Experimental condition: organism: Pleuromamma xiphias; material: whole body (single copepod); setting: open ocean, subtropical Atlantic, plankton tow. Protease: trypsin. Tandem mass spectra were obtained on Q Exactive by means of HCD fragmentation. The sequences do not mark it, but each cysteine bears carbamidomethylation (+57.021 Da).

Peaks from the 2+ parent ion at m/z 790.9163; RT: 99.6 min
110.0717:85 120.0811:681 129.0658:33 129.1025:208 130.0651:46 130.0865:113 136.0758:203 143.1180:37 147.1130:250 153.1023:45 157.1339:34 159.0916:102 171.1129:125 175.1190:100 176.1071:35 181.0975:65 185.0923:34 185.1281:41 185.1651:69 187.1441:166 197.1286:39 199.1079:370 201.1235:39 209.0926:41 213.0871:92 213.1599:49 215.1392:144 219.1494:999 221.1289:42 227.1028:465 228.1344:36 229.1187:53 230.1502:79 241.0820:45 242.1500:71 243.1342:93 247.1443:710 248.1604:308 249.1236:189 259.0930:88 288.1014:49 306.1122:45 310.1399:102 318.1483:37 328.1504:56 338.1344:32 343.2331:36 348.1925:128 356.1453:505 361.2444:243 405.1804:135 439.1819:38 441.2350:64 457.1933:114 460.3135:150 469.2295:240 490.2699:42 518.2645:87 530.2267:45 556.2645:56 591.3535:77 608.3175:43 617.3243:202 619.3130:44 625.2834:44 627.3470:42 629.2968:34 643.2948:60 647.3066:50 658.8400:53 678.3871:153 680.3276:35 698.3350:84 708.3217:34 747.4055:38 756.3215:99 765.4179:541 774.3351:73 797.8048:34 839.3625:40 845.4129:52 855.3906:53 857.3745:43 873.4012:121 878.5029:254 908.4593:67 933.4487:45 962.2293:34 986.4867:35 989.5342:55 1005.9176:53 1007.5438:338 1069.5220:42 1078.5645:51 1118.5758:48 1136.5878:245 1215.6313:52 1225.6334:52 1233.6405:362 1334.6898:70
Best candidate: VFTPEEISAM[Oxidation]VLTK 0.99
Molecular formula: C71H117N15O23S
Monoisotopic mass: 1579.8167 Da
Precursor mass error: +0.8 ppm
Backbone bonds with an ion: 11 of 13
Matched peaks:
- Imm-F, 120.0811
- y1-H2O+, 129.1025
- y1-NH3+, 130.0865
- y1+, 147.1130
- TP-CO internal, 171.1129
- TP-H2O internal, 181.0975
- VL-CO internal, 185.1651
- LT-CO internal, 187.1441
- LT-H2O internal, 197.1286
- TP internal, 199.1079
- IS internal, 201.1235
- PE-H2O internal, 209.0926
- VL internal, 213.1599
- LT internal, 215.1392
- a2+, 219.1494
- FT-CO internal, 221.1289
- PE internal, 227.1028
- y2-H2O+, 230.1502
- EE-H2O internal, 241.0820
- EI internal, 243.1342
- b2+, 247.1443
- y2+, 248.1604
- FT internal, 249.1236
- EE internal, 259.0930
- SAM[Oxidation]-H2O internal, 288.1014
- SAM[Oxidation] internal, 306.1122
- TPE-H2O internal, 310.1399
- AM[Oxidation]V internal, 318.1483
- TPE internal, 328.1504
- PEE-H2O internal, 338.1344
- y3-H2O+, 343.2331
- b3+, 348.1925
- PEE internal, 356.1453
- y3+, 361.2444
- SAM[Oxidation]V internal, 405.1804
- TPEE internal, 457.1933
- y4+, 460.3135
- PEEI internal, 469.2295
- PEEIS internal, 556.2645
- y11-H2O++, 608.3175
- y11++, 617.3243
- y12-H2O++, 658.8400
- y6+, 678.3871
- y7-H2O+, 747.4055
- y7+, 765.4179
- y8+, 878.5029
- y9-H2O+, 989.5342
- y9+, 1007.5438
- y10-H2O+, 1118.5758
- y10+, 1136.5878
- y11-H2O+, 1215.6313
- y11+, 1233.6405
- y12+, 1334.6898